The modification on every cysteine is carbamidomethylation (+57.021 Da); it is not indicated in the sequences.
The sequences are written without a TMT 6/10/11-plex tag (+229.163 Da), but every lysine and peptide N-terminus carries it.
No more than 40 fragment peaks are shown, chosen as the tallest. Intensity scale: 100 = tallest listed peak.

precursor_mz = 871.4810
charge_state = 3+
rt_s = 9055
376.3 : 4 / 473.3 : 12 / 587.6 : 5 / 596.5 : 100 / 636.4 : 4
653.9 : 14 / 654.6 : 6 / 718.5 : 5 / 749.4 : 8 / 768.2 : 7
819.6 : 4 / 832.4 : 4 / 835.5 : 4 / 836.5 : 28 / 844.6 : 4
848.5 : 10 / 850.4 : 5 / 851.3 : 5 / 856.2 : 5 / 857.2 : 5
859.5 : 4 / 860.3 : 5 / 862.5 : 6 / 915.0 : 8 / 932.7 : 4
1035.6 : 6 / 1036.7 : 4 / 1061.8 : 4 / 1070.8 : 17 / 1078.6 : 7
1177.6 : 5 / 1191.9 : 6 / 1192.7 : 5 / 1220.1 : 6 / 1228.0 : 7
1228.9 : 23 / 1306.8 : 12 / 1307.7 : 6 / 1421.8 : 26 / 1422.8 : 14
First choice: GADYLVTEVEN[+0.9840]GGSLGSKK
Confidence: high, 99%
PTMs: deamidation on N11
Chemical formula: C106[13C]12H193N24[15N]3O38
Share of listed intensity explained: 63%
Bonds covered: 9 of 18
Measured neutral mass: 2611.421 Da
Residues the ladder does not order: G1-D3, E10-N11, G12-K18
Peak labels: 376.3 = y(1), 473.3 = b(3), 596.5 = y(8) 2+, 636.4 = b(4), 653.9 = y(9) 2+ or b(10) 2+, 718.5 = y(10) 2+, 749.4 = b(5), 768.2 = y(11) 2+, 832.4 = y(12) 2+, 848.5 = b(6), 932.7 = y(14) 2+, 1061.8 = y(16)-H2O 2+, 1070.8 = y(16) 2+, 1078.6 = b(8), 1177.6 = b(9), 1191.9 = y(8), 1306.8 = y(9) or b(10), 1421.8 = b(11), 1422.8 = b(11) isotope

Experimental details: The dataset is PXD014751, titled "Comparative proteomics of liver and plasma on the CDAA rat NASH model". Biological source: Rattus norvegicus. Conditions of this sample: strain: Han Wistar (RjHan:WI); time: 12 weeks on diet; diet: CDAA and CSAA animals mixed in one TMT plex. The sample was digested using trypsin. Run on Orbitrap Fusion Lumos, fragmented with CID. Fragment tolerance: 0.5 m/z.